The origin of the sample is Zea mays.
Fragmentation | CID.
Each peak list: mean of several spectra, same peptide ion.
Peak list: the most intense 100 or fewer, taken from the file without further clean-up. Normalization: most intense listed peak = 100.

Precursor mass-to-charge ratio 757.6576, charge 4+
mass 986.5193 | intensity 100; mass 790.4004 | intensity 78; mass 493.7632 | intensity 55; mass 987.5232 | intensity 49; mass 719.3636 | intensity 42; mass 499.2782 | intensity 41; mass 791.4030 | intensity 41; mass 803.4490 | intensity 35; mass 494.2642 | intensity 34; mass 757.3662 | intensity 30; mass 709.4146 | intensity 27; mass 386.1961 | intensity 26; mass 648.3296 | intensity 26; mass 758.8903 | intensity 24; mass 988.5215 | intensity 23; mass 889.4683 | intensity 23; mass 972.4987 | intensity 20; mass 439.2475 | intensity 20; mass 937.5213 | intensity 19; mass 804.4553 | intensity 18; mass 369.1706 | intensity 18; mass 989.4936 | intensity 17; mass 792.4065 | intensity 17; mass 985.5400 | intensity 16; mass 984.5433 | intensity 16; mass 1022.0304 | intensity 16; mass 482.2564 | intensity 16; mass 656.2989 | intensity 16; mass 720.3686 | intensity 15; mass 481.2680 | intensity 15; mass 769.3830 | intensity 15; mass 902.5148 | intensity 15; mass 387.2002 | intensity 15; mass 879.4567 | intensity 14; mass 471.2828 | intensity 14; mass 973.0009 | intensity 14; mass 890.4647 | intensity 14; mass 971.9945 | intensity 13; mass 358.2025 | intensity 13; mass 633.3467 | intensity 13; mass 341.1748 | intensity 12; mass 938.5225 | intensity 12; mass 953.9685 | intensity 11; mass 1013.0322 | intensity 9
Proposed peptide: QSGIIPLLDLAQQQHGGWVPVAAMDAIAK, fairly confident
Modifications: none
Calculated mass: 3026.6012 Da
Intensity explained: 77%
Order not fixed by the main ion series: Q1-I4, P6-L7, L8-D9, Q12-W18, M24-K29
Identified fragments: 358.2025 (a4), 369.1706 (b4-NH3), 386.1961 (b4), 387.2002 (b4 iso1), 439.2475 (internal PLLD), 471.2828 (a5), 481.2680 (b5-H2O), 482.2564 (b5-NH3), 493.7632 (y10++), 494.2642 (y10++ iso1), 499.2782 (b5), 648.3296 (y6), 709.4146 (b7), 719.3636 (y7), 720.3686 (y7 iso1), 790.4004 (y8), 791.4030 (y8 iso1), 792.4065 (y8 iso2), 889.4683 (y9), 890.4647 (y9 iso1), 937.5213 (b9), 938.5225 (b9 iso1), 953.9685 (y18++), 971.9945 (b18++), 972.4987 (b18++ iso1), 973.0009 (b18++ iso2), 986.5193 (y10), 987.5232 (y10 iso1), 988.5215 (y10 iso2), 989.4936 (y19++)